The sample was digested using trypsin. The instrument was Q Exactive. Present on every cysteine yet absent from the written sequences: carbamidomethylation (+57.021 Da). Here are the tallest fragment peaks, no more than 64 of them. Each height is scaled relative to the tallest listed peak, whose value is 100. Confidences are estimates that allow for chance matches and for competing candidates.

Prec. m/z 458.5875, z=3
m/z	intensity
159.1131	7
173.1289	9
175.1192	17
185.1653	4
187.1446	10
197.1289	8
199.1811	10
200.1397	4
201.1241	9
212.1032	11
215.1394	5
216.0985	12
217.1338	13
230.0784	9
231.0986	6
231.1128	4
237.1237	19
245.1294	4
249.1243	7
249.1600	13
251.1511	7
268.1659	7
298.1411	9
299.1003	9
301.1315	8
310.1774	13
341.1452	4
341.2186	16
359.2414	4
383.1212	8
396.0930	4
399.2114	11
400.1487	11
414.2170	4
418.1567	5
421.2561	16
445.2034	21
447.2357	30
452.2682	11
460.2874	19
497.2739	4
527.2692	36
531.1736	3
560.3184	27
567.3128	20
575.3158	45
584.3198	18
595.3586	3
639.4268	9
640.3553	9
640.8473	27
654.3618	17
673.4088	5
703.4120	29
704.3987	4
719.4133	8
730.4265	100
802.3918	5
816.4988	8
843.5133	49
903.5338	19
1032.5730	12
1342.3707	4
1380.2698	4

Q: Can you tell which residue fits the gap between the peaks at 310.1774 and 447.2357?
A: Observed 137.0583, residue mass 137.0589, matched to histidine (H).

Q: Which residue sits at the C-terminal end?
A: Lysine, i.e. K.

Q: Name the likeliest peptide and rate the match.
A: TNDSIIGIIHYK, probability 0.99

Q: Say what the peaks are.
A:
  216.0985 b2
  310.1774 y2
  400.1487 b4-H2O
  414.2170 int IHY
  418.1567 b4
  421.2561 int GIIH
  447.2357 y3
  560.3184 y4
  673.4088 y5
  730.4265 y6
  843.5133 y7

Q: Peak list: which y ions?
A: y2, y3, y4, y5, y6 and y7.

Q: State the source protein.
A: HlyC/CorC family transporter (FUT82_01720, A0A0B7GVW5, Treponema phagedenis), residues 243 to 254; it is shared, with other genes numbering 2.